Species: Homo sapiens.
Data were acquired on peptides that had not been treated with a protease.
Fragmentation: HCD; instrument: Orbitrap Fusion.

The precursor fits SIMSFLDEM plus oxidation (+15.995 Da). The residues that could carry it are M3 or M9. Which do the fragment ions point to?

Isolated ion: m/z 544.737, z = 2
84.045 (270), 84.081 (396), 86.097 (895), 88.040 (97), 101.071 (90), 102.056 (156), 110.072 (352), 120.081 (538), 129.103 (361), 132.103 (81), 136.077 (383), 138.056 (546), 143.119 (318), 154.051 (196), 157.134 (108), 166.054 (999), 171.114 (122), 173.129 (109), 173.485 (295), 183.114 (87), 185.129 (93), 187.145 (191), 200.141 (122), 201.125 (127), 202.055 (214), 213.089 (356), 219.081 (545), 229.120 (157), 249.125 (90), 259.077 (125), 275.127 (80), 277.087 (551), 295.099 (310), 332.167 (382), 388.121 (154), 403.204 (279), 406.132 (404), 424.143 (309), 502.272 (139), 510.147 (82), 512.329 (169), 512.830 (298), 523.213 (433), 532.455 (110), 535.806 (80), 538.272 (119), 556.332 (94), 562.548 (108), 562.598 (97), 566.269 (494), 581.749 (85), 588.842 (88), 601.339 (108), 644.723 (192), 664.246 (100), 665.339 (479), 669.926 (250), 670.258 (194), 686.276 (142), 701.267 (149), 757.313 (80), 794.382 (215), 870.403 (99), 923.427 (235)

The peptide is SIMSFLDEM(ox), with the modification on M9. y1 at 166.054, y4 at 523.213 and b5 at 566.269 will fit M9 but will not fit M3.

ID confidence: 0.99
Ions assigned: 84.045 = Imm-E-H2O; 86.097 = Imm-L/I; 88.040 = Imm-D; 102.056 = Imm-E; 120.081 = Imm-F; 166.054 = y1; 173.129 = a2; 183.114 = b2-H2O; 201.125 = b2; 277.087 = y2-H2O; 295.099 = y2; 332.167 = b3; 523.213 = y4; 538.272 = a5; 566.269 = b5; 757.313 = y6; 794.382 = b7; 923.427 = b8